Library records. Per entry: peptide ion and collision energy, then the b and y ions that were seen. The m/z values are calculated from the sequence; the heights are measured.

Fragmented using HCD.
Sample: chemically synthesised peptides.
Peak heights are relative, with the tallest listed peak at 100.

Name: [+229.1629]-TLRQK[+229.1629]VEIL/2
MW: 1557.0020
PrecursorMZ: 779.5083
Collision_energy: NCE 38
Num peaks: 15
132.102 1 y1
245.186 1 y2
331.218 7 b1
444.302 6 b2
543.363 10 b5++
557.861 3 y7++
592.898 14 b6++
600.403 7 b3
614.403 3 y8++
657.419 100 b7++
713.961 27 b8++
728.462 4 b4
830.555 4 y5
958.613 6 y6
1227.799 4 y8

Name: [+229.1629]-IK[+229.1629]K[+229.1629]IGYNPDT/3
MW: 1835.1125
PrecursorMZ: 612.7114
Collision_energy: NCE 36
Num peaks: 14
120.066 4 y1
235.092 3 y2
332.145 22 y3
343.254 4 b1
350.760 3 b2++
446.188 2 y4
529.389 9 b3++
585.931 7 b4++
614.441 19 b5++
695.973 18 b6++
700.512 2 b2
752.995 100 b7++
801.521 1 b8++
859.034 10 b9++

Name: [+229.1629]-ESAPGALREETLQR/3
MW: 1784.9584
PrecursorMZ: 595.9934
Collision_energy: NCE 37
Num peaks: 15
175.119 73 y1
359.213 18 b1
446.245 18 b2
506.293 18 b8++
517.282 64 b3
635.335 55 b10++
646.352 27 y5
670.868 9 y12++
671.356 45 b5
685.859 64 b11++
714.384 55 y13++
742.393 100 b6
775.394 45 y6
806.431 55 b13++
855.477 9 b7

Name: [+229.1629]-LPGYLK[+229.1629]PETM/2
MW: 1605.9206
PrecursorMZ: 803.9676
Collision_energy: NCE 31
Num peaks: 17
251.106 2 y2
343.254 100 b1
440.307 1 b2
477.201 7 y4
497.328 2 b3
565.871 26 b6++
632.844 12 y9++
660.392 4 b4
678.918 13 b8++
729.442 7 b9++
773.476 4 b5
834.459 8 y5
947.543 3 y6
1110.607 2 y7
1130.734 2 b6
1167.628 2 y8
1264.681 33 y9

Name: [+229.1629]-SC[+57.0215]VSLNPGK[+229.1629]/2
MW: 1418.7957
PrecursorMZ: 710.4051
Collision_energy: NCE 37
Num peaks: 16
317.202 17 b1
376.276 29 y1
433.297 6 y2
477.233 29 b2
530.350 100 y3
576.301 20 b3
644.393 29 y4
663.333 41 b4
757.477 8 y5
776.417 28 b5
844.509 18 y6
890.460 58 b6
943.577 7 y7
987.513 2 b7
1044.535 5 b8
1103.608 7 y8

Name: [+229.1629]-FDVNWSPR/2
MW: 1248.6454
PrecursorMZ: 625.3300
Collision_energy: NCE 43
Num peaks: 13
175.119 28 y1
272.172 36 y2
359.204 13 y3
377.239 16 b1
492.266 100 b2
545.283 9 y4
591.334 34 b3
659.326 8 y5
705.377 93 b4
758.394 63 y6
873.421 13 y7
891.456 12 b5
978.488 7 b6

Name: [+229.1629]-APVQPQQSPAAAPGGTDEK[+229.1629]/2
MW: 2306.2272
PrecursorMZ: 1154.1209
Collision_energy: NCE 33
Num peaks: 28
301.207 56 b1
376.276 23 y1
398.260 10 b2
497.328 31 b3
505.318 46 y2
620.345 8 y3
621.830 1 y11++
625.387 74 b4
721.393 5 y4
722.440 2 b5
778.414 8 y5
835.436 8 y6
841.931 4 y15++
850.498 8 b6
932.489 100 y7
978.557 11 b7
1003.526 23 y8
1004.021 2 y18++
1065.589 12 b8
1074.563 11 y9
1145.600 8 y10
1233.679 4 b10
1242.653 29 y11
1304.716 7 b11
1329.685 11 y12
1375.753 8 b12
1457.743 2 y13
1682.855 11 y15

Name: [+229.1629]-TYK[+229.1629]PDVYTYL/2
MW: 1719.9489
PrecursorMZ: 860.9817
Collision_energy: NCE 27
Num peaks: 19
295.165 6 y2
331.218 5 b1
396.213 2 y3
494.281 3 b2
532.313 100 b5++
559.276 1 y4
581.847 23 b6++
658.345 1 y5
663.379 43 b7++
713.903 83 b8++
795.434 74 b9++
851.539 11 b3
870.424 6 y7
1063.619 3 b5
1162.687 2 b6
1227.682 2 y8
1325.751 2 b7
1390.746 2 y9
1426.798 1 b8

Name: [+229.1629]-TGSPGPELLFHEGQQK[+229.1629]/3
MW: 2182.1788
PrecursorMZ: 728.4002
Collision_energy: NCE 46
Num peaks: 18
331.218 17 b1
376.276 38 y1
388.239 22 b2
475.271 90 b3
478.262 3 y6++
504.334 20 y2
572.324 2 b4
629.346 100 b5
632.393 6 y3
689.414 31 y4
726.398 4 b6
818.457 19 y5
855.441 78 b7
955.516 6 y6
968.525 21 b8
1081.609 7 b9
1102.584 2 y7
1228.677 1 b10

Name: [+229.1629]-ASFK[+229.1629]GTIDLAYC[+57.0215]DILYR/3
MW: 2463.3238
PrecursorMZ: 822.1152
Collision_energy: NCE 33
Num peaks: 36
175.119 31 y1
301.207 14 b1
338.182 7 y2
388.239 11 b2
446.786 6 b4++
451.266 7 y3
475.297 6 b5++
525.821 19 b6++
535.308 6 b3
564.350 54 y4
582.363 8 b7++
639.877 100 b8++
679.377 6 y5
696.419 28 b9++
731.937 40 b10++
813.469 12 b11++
839.408 9 y6
893.484 4 b12++
950.998 40 b13++
965.519 4 y14++
1002.471 13 y7
1007.540 5 b14++
1039.053 2 y15++
1064.082 1 b15++
1073.508 16 y8
1082.569 7 y16++
1145.613 6 b16++
1163.719 1 b7
1186.593 36 y9
1278.746 4 b8
1301.620 12 y10
1391.830 1 b9
1414.703 5 y11
1462.867 2 b10
1515.751 3 y12
1572.773 8 y13

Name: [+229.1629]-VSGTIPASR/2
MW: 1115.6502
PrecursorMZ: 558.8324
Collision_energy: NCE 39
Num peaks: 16
175.119 78 y1
262.151 8 y2
329.239 54 b1
333.188 3 y3
416.271 16 b2
430.241 38 y4
473.292 10 b3
543.325 9 y5
574.340 100 b4
644.373 7 y6
687.424 85 b5
701.394 16 y7
784.477 3 b6
788.426 69 y8
855.514 13 b7
942.546 14 b8

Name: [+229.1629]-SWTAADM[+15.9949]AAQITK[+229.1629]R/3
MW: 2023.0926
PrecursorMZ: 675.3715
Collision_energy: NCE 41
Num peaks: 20
175.119 88 y1
266.692 23 y2++
317.202 91 b1
373.758 12 y4++
437.787 14 y5++
473.306 19 y6++
503.282 49 b2
508.824 40 y7++
532.377 7 y2
582.342 5 y8++
604.329 67 b3
633.424 18 y3
675.366 100 b4
746.403 40 b5
746.509 7 y4
861.430 98 b6
874.567 19 y5
945.604 19 y6
1008.466 5 b7
1016.641 11 y7

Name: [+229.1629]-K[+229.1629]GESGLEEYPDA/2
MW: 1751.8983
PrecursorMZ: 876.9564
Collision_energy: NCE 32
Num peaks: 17
205.082 3 y2
302.135 41 y3
465.198 7 y4
515.818 8 b6++
580.340 29 b7++
587.428 4 b1
644.861 100 b8++
726.393 39 b9++
773.492 3 b3
774.919 2 b10++
832.433 10 b11++
860.524 1 b4
917.546 2 b5
1030.630 3 b6
1159.672 5 b7
1288.715 10 b8
1451.778 5 b9

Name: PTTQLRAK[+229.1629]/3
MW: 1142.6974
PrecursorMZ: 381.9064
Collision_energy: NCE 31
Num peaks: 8
199.108 2 b2
302.211 1 y3++
358.753 4 y4++
376.276 13 y1
422.782 5 y5++
447.313 7 y2
473.306 44 y6++
523.830 100 y7++